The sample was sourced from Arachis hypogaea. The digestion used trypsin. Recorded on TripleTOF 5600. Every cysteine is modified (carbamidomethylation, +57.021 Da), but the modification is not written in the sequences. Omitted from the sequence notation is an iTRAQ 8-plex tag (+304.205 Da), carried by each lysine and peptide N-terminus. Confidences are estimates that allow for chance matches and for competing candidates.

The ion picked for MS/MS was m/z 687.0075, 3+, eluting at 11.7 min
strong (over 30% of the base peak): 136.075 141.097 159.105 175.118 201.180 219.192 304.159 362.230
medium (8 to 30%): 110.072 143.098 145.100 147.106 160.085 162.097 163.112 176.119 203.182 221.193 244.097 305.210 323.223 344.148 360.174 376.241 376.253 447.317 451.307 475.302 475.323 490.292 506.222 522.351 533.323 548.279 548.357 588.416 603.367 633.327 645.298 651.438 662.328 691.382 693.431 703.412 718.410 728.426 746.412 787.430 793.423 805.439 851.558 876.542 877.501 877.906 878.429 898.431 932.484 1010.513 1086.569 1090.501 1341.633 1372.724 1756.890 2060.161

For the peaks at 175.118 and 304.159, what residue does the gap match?
gap=129.041; residue=glutamate (E); residue mass=129.043

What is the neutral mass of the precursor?
2058.001 Da, where the mass equals 3 times (m/z − 1.00728).

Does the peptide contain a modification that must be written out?
None.

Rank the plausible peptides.
  GIQDSFGVSSDSRDER (near certain, 99%)

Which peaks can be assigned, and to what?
{"y1": 175.118, "y2": 304.159, "b1": 362.230, "a2": 447.317, "b2": 475.323, "b3": 603.367, "y5-17": 645.298, "y5": 662.328, "b4": 718.410, "b5-18": 787.430, "b5": 805.439, "b14^2": 878.429}